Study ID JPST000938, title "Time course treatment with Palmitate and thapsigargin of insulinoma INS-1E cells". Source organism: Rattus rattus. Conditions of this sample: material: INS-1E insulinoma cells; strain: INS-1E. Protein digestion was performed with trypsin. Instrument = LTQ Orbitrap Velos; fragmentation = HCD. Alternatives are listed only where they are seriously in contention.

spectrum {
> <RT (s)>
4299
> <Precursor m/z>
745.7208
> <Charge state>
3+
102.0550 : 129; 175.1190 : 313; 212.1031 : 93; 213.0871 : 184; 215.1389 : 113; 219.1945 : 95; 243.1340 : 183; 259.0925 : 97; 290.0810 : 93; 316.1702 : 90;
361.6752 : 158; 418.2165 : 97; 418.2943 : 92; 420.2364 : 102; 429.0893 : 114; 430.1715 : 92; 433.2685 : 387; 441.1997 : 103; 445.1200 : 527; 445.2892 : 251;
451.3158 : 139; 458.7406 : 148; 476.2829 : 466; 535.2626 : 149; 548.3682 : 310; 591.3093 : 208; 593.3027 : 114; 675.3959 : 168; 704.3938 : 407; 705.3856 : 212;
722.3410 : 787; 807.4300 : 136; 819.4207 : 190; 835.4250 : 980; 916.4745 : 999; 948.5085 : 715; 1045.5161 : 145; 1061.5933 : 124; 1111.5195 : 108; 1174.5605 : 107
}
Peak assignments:
mz,ion
175.1190,y1 +R
476.2829,y4 +STI
591.3093,y5 +D
704.3938,y6 +L
819.4207,y7 +D
916.4745,y8 +P
458.7406,y8^2
1045.5161,y9 +E
1174.5605,y10 +E
433.2685,b1 +(itraq8)-Q
593.3027,b2 +C(cam)
722.3410,b3 +E
835.4250,b4 +L
948.5085,b5 +L
1061.5933,b6 +L
807.4300,a4
213.0871,internal PD
215.1389,internal TI
243.1340,internal EL
259.0925,internal EE
290.0810,internal C(cam)E
441.1997,internal PDLD
102.0550,Imm-E
705.3856,y6 iso1
Suggested sequence: (itraq8)-QC(cam)ELLLEEPDLDSTIR, firm
Error: -0.1 ppm
Bond coverage: 13 of 15
Measured neutral mass: 2234.141 Da